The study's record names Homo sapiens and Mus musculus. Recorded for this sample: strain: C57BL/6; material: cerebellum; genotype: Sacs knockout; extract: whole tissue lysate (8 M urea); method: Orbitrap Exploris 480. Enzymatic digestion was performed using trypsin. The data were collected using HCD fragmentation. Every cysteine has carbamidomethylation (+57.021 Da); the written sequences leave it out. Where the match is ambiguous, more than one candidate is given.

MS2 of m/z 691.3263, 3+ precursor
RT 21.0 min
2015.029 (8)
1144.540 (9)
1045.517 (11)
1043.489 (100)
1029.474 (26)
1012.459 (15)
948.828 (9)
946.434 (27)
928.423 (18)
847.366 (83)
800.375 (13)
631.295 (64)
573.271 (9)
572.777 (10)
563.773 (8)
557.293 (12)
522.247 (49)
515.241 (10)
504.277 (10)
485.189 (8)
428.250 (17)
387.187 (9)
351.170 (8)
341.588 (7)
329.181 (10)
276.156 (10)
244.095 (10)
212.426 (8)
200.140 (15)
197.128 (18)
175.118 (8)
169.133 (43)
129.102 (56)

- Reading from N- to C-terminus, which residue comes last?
  K = lysine.

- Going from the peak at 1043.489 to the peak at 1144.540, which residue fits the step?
  The two peaks differ by 101.051; this matches threonine (T), residue mass 101.048.

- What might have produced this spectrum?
  AKEVENEQTPVSEPEEEK
Posterior probability: 99%

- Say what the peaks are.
  y1-H2O 129.102
int PV-CO 169.133
int PV 197.128
b2 200.140
int EN 244.095
y2 276.156
b3 329.181
y3-H2O 387.187
b4 428.250
int EPEE 485.189
b9++ 515.241
y9++ 522.247
b5 557.293
b10++ 563.773
y10++ 572.777
y5 631.295
b7 800.375
y7 847.366
b8 928.423
y8 946.434
b9-NH3 1012.459
b9 1029.474
y9 1043.489
y10 1144.540

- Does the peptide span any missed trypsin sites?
  1, located after K2.